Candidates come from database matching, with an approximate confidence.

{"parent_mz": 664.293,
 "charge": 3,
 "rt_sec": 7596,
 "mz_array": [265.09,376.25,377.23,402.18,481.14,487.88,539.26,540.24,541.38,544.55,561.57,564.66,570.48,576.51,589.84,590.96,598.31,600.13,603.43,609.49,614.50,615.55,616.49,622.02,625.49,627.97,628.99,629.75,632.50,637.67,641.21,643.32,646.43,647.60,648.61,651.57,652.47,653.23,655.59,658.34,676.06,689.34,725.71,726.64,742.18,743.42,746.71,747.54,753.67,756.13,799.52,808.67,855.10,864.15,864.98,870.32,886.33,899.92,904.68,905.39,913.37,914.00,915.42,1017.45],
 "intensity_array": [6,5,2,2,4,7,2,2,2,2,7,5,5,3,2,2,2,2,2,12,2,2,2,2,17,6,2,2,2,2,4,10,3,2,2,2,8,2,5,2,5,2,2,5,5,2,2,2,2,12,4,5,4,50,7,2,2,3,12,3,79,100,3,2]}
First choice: (tmt)-DYHTEVFQTC(cam)SEVM(ox)
Chance of being right: 0.99
Modifications: a TMT 6/10/11-plex tag on the N-terminus, carbamidomethylation on C10 and oxidation on M14
Calculated monoisotopic mass: 1989.8651 Da
Bonds covered: 6 of 13
Protein: Enoyl-CoA hydratase domain-containing protein 3, mitochondrial (Echdc3, Q3MIE0)
Protein positions: 119-132
Taxon: Rattus norvegicus
Annotated peaks: y2+ at 265.09; y4+ at 481.14; y5+ at 641.21; b8++ at 625.49; b9++ at 676.06; b10++ at 756.13; b11++ at 799.52; b12++ at 864.15; b13++ at 913.37; b13-H2O++ at 904.68

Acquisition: The sample originates from Rattus norvegicus. Sample conditions: strain: Han Wistar (RjHan:WI); time: 12 weeks on diet; diet: CDAA and CSAA animals mixed in one TMT plex. Digestion protease: trypsin. Instrument and fragmentation method: Orbitrap Fusion Lumos, CID. Fragment m/z values are accurate only to about 0.5.